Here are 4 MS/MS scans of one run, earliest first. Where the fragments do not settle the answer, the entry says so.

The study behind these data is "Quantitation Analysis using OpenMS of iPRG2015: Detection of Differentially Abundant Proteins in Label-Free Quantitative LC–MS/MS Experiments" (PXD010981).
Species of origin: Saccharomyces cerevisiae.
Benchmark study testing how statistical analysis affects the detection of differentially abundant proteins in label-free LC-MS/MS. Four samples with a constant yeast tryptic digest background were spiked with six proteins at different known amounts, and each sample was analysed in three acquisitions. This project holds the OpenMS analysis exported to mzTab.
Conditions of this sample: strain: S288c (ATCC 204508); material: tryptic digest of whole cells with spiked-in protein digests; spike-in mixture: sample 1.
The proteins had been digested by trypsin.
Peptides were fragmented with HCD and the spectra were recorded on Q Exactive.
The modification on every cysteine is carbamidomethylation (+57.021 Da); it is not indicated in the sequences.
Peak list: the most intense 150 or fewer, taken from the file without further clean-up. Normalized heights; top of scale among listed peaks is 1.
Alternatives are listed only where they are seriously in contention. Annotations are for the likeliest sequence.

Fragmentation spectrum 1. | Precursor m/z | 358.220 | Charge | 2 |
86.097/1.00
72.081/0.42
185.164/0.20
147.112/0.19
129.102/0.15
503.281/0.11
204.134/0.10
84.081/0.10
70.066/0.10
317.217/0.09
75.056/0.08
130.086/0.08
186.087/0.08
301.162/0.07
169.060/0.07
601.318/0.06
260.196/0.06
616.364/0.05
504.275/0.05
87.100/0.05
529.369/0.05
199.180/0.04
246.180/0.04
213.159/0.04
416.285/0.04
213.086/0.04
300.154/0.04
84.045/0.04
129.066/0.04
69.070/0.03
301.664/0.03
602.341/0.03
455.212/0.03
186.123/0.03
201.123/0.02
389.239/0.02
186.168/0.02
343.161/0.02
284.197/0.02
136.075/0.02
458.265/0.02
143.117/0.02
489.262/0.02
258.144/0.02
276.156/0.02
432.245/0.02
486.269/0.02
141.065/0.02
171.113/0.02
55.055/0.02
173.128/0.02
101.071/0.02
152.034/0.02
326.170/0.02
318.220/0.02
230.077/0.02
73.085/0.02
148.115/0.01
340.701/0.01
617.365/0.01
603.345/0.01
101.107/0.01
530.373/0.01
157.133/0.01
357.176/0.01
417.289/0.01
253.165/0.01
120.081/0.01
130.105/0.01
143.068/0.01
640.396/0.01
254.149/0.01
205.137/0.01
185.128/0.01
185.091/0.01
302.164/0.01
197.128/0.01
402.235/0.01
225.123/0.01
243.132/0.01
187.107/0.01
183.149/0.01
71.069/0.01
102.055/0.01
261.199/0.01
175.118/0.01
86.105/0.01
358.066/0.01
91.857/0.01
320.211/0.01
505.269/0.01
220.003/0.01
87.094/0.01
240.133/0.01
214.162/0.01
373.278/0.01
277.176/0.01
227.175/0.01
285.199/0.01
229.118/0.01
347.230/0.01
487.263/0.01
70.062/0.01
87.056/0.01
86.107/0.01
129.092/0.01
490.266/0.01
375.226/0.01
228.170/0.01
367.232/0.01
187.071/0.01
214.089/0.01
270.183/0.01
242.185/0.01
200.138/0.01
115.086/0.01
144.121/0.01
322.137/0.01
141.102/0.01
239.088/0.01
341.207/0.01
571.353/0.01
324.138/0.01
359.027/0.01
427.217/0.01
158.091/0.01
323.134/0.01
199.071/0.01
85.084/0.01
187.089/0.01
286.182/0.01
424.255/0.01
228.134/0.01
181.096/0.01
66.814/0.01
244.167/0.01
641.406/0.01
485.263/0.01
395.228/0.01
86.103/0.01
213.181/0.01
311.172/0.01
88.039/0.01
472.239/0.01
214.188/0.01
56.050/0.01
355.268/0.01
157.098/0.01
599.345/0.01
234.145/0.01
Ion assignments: y1 +K (147.112), y2 +G (204.134), y3 +L (317.217), y4 +D (432.245), y5 +A (503.281), y6 +L (616.364), b2 +VL (213.159), b3 +A (284.197), y1-H2O (129.102), y1-NH3 (130.086), y2-H2O (186.123), y2-NH3 (187.107), a2 (185.164), internal LG-CO (143.117), internal LA-CO (157.133), internal LG (171.113), internal LA (185.128), internal AD (187.071), internal DL-CO (201.123), internal DL (229.118), internal LAD (300.154), internal ADLG (357.176), imm V (72.081), imm K-NH3 (84.081), imm L/I (86.097), imm D (88.039), imm K (101.107), imm V M+1 (73.085), imm K-NH3 M+1 (85.084), y1-H2O M+1 (130.105), internal LG-CO M+1 (144.121), y1 M+1 (148.115), a2 M+1 (186.168), y2 M+1 (205.137), b2 M+1 (214.162), b3 M+1 (285.199), y3 M+1 (318.220), y6 M+1 (617.365)
Assignment: VLADLGK
How sure: 95%
Alternatives: n/a
Modified residues: none
Bonds covered: 6 of 6
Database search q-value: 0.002
Protein: Signal recognition particle subunit SRP54 (SRP54, P20424)

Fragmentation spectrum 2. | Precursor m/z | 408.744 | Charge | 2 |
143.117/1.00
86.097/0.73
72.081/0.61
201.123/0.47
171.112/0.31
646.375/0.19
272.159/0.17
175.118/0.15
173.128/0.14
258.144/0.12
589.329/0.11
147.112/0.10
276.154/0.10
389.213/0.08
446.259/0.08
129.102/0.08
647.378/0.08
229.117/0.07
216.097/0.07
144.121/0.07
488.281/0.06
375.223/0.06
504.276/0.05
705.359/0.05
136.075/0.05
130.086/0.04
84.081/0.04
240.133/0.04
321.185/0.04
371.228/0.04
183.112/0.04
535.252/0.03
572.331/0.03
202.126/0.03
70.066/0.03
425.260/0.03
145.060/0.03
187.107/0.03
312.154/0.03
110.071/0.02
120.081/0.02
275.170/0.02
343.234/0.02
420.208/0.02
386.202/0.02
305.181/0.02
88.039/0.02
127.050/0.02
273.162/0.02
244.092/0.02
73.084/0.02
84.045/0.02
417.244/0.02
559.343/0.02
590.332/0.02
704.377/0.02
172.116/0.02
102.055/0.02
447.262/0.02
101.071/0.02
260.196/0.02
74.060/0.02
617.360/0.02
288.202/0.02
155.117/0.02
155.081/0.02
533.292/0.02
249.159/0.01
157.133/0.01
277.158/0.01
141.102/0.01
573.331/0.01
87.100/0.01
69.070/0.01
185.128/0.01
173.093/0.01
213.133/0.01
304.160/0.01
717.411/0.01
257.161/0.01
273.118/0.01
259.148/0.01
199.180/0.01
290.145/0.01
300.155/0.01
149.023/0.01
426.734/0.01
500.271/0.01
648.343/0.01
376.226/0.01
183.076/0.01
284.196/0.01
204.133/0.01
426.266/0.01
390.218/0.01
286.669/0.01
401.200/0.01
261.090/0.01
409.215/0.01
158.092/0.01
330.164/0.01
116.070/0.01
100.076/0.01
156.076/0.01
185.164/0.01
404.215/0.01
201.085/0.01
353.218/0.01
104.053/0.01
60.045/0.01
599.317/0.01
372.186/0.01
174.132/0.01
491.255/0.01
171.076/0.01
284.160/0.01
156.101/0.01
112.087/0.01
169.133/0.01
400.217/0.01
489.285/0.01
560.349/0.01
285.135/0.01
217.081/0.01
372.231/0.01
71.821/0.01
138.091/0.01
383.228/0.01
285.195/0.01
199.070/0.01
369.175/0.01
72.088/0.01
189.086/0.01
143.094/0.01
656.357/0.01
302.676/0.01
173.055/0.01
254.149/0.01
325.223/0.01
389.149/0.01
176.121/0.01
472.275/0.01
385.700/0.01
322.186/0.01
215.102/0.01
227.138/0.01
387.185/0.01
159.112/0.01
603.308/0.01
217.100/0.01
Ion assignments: y1 +K (147.112), y2 +G (204.133), y3 +T (305.181), y4 +D (420.208), y5 +I (533.292), y6 +I (646.375), y7 +A (717.411), b2 +VA (171.112), b3 +I (284.196), y1-H2O (129.102), y1-NH3 (130.086), y2-NH3 (187.107), y5-H2O 2+ (258.144), a2 (143.117), internal AI-CO (157.133), internal AI (185.128), internal DT-CO (189.086), internal DT-H2O (199.070), internal ID-CO (201.123), internal DT (217.081), internal ID (229.117), internal IDT-H2O (312.154), internal IDT (330.164), internal IDTG (387.185), imm V (72.081), imm T (74.060), imm K-NH3 (84.081), imm L/I (86.097), imm D (88.039), imm V M+1 (73.084), imm L/I M+1 (87.100), a2 M+1 (144.121), b2 M+1 (172.116), internal ID-CO M+1 (202.126), y6 M+1 (647.378)
Assignment: VAIIDTGK
How sure: 95%
Alternatives: n/a
Modified residues: none
Bonds covered: 7 of 7
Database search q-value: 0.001
Protein: Vacuolar import and degradation protein 27 (VID27, P40157)
Another precursor seems to contribute: AVSLAVEK/2 at m/z 408.74, with y2 (276.154), b4 (371.228), y3 (375.223), y4 (446.259), y5 (559.343)

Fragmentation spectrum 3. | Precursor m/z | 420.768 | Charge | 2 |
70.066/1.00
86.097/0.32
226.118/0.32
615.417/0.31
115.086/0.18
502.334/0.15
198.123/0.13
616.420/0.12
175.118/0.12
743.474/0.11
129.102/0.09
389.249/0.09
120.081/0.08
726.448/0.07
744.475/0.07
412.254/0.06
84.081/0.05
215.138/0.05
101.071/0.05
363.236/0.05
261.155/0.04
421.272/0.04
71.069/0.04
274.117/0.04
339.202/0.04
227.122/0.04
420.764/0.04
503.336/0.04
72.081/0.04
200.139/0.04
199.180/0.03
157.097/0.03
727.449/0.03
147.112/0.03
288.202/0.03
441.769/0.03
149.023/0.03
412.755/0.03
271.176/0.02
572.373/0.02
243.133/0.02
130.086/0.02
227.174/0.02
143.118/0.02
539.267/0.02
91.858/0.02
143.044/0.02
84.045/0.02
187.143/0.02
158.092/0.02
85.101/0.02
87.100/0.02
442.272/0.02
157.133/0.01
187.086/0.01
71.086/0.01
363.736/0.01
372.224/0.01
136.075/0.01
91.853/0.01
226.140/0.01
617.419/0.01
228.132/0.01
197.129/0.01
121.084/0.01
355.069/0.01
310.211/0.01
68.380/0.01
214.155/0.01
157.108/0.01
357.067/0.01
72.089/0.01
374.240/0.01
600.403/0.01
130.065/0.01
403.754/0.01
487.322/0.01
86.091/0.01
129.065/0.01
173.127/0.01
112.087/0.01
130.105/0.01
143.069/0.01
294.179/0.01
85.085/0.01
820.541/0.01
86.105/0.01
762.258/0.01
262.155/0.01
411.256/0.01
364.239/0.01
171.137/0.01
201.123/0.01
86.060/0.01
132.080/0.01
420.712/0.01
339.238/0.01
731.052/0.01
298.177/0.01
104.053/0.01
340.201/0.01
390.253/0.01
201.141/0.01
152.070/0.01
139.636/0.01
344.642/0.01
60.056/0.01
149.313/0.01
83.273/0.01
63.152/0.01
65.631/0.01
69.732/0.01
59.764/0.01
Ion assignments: y1 +R (175.118), y2 +L (288.202), y3 +T (389.249), y4 +L (502.334), y5 +L (615.417), y6 +Q (743.474), b2 +PQ (226.118), b3 +L (339.202), y1-H2O (157.108), y1-NH3 (158.092), y2-NH3 (271.176), y3-NH3 (372.224), y6-NH3 (726.448), y6-H2O 2+ (363.236), a2 (198.123), precursor-NH3 2+ (412.254), precursor 2+ (420.764), internal LT-CO (187.143), internal LT-H2O (197.129), internal LL-CO (199.180), internal LT (215.138), internal LL (227.174), imm P (70.066), imm Q-NH3 (84.045), imm L/I (86.097), imm Q (101.071), imm R-NH3 (112.087), imm P M+1 (71.069), imm L/I M+1 (87.100), b2 M+1 (227.122), y6-H2O 2+ M+1 (363.736), y6-H2O 2+ M+2 (364.239), y3 M+1 (390.253), precursor-NH3 2+ M+1 (412.755), y4 M+1 (503.336), y5 M+1 (616.420), y5 M+2 (617.419), y6-NH3 M+1 (727.449), y6 M+1 (744.475)
Assignment: PQLLTLR
How sure: 90%
Alternatives: n/a
Modified residues: none
Bonds covered: 6 of 6

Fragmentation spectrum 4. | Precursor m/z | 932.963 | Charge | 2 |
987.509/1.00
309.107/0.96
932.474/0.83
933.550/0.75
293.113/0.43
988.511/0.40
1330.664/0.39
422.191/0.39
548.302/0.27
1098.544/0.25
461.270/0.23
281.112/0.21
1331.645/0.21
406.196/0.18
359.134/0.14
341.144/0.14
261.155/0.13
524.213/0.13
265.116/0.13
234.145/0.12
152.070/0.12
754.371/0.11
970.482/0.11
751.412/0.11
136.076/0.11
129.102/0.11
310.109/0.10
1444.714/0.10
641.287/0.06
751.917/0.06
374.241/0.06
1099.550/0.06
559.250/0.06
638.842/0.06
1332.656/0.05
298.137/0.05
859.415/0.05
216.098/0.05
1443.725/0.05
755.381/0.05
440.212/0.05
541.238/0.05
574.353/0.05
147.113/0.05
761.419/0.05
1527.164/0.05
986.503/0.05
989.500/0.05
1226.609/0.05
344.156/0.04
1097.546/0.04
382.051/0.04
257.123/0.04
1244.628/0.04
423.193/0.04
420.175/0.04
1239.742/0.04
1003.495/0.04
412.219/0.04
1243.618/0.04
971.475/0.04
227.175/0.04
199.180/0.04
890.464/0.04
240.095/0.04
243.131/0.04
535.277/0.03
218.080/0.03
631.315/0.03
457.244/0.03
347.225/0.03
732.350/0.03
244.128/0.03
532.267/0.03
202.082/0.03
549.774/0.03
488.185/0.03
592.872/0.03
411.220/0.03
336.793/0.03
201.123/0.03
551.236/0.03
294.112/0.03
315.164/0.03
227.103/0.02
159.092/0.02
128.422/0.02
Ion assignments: no ion series assigned
Assignment: not identified